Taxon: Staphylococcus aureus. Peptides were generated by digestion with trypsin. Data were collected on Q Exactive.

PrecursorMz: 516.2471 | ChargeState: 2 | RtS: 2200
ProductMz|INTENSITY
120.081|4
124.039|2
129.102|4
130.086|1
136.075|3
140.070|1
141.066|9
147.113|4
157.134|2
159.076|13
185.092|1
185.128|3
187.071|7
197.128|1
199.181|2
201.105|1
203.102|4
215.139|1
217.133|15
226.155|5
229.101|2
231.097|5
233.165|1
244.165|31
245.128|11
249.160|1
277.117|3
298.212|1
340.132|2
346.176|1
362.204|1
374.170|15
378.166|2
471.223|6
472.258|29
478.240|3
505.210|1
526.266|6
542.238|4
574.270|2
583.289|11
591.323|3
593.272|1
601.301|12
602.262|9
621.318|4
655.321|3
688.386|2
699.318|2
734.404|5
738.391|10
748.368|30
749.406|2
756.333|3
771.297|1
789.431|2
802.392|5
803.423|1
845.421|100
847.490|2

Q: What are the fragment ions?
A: 120.08 is imm(F) | 129.10 is y_1-H2O | 130.09 is y_1-NH3 | 147.11 is y_1 | 159.08 is a_2 | 187.07 is b_2 | 201.11 is internal PM-CO | 217.13 is internal PF-CO | 226.16 is y_2-H2O | 229.10 is internal PM | 244.17 is y_2 | 245.13 is internal PF | 277.12 is internal FE | 374.17 is internal EPF | 471.22 is internal PFEP | 472.26 is y_4 | 505.21 is internal FEPM | 583.29 is y_5-H2O | 601.30 is y_5 | 602.26 is internal PFEPM | 699.32 is internal PFEPMP | 748.37 is y_6 | 845.42 is y_7

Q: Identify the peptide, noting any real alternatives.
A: GEPFEPMPK (prob. 99%)

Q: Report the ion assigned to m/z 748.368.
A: What appears at m/z 748.368 is y_6, namely the last 6 residues (FEPMPK), charge 1+.